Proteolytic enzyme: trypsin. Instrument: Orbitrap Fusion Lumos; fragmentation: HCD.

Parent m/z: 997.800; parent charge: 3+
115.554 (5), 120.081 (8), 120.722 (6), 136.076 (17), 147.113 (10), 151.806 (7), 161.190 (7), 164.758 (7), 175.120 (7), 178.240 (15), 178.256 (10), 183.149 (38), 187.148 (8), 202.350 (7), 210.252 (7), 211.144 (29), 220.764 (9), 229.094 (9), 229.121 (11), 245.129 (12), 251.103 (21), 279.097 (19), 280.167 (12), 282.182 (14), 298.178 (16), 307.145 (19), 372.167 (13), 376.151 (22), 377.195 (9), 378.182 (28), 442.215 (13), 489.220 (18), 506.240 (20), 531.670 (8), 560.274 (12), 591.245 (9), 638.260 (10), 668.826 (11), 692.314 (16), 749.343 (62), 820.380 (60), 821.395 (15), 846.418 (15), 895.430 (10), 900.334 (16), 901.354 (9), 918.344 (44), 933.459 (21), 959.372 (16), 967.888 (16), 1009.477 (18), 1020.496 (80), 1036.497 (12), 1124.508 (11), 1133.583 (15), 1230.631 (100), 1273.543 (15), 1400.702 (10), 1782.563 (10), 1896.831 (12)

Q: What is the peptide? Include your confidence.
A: DYPIAC[+57.0215]FSGLYVNNM[+15.9949]PISIAGWQAC[+57.0215]K 99%

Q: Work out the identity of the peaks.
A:
120.081 → immonium F
136.076 → immonium Y
147.113 → y1
183.149 → internal-PI-CO
211.144 → internal-PI
229.094 → internal-NN
251.103 → a2
279.097 → b2
280.167 → internal-PIS-H2O
282.182 → internal-PIA
298.178 → internal-PIS
307.145 → y2
372.167 → internal-GWQ
376.151 → b3
378.182 → y3
442.215 → internal-PIAC[+57.0215]
489.220 → y4-NH3
506.240 → y4
560.274 → b5
692.314 → y5
749.343 → y6
820.380 → y7
933.459 → y8
1020.496 → y9
1124.508 → b10
1133.583 → y10
1230.631 → y11

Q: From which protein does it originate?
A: ET module (gfi-1, Q94246), residues 1588 to 1613 (other genes whose proteins hold it: 1).

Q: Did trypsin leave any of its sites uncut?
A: No.

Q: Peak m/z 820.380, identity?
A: m/z 820.380 is due to y7, that is, the last 7 residues (AGWQACK), charge 1+.